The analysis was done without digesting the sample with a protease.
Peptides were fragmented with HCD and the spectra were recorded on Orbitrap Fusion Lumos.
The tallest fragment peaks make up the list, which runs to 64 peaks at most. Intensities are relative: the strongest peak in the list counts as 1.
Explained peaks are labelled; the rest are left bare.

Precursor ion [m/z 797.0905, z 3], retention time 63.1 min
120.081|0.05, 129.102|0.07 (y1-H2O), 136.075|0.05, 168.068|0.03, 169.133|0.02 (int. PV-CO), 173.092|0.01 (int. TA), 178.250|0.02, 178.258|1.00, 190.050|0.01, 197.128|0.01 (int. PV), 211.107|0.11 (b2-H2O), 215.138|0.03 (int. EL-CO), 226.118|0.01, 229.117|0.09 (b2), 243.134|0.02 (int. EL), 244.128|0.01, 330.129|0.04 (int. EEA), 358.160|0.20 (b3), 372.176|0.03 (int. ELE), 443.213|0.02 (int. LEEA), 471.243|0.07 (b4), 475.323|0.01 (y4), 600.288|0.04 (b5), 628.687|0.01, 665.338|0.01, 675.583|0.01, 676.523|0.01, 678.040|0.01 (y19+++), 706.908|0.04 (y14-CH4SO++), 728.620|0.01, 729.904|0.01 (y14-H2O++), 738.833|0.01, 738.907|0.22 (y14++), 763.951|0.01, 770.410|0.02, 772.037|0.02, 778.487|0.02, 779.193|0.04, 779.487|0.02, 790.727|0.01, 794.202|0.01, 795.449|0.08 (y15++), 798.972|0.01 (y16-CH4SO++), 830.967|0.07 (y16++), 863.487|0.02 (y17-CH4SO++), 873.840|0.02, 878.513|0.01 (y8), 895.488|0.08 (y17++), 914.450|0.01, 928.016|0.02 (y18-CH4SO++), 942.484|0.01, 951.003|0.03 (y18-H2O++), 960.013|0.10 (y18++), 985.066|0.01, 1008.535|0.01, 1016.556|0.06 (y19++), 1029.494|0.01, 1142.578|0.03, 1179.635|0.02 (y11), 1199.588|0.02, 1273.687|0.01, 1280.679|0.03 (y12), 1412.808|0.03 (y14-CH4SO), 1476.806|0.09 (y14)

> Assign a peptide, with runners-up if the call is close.
(+42.01)-SVELEEALPVTTAEGM(+15.99)AKKVTK
Certainty: firm